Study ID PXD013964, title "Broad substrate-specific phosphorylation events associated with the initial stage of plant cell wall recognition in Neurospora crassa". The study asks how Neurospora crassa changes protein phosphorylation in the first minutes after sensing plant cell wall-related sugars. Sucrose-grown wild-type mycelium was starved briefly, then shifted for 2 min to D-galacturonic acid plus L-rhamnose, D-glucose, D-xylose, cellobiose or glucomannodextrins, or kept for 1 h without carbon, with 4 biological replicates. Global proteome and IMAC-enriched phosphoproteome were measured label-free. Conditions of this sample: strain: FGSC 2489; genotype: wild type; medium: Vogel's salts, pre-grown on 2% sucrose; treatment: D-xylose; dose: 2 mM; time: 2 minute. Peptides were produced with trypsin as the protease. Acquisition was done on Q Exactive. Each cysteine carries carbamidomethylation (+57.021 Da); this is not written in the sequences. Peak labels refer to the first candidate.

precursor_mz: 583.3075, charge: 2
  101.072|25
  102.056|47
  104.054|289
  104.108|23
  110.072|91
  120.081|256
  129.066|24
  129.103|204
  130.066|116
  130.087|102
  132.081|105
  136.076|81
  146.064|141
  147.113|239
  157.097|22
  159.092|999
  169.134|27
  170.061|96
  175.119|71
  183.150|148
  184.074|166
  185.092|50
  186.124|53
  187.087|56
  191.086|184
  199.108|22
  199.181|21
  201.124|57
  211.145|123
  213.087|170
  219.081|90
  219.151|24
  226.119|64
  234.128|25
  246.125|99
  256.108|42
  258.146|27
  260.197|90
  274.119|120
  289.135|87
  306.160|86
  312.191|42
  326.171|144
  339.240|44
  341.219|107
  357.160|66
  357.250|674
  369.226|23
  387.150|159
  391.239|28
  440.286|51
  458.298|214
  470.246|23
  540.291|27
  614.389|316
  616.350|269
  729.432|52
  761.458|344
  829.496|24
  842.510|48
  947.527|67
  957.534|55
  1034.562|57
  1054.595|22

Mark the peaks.
159.092 imm. W | 357.250 y3 | 761.458 y7 | 614.389 y6 | 104.054 imm. M | 120.081 imm. F | 147.113 y1 | 458.298 y4 | 129.103 y1-H2O | 191.086 a2 | 387.150 b3-H2O | 183.150 PL-CO internal | 211.145 PL internal | 274.119 SW internal | 130.087 y1-NH3 | 246.125 SW-CO internal | 260.197 y2 | 219.081 b2 | 947.527 y8 | 1034.562 y9 | 201.124 VT internal | 440.286 y4-H2O | 339.240 y3-H2O | 256.108 SW-H2O internal | 312.191 TPL internal | 258.146 GVT internal | 157.097 GV internal | 199.108 TP internal

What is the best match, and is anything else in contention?
MSWFGVTPLK 0.99

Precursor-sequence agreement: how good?
Calc. m/z 583.3074, error +0.3 ppm.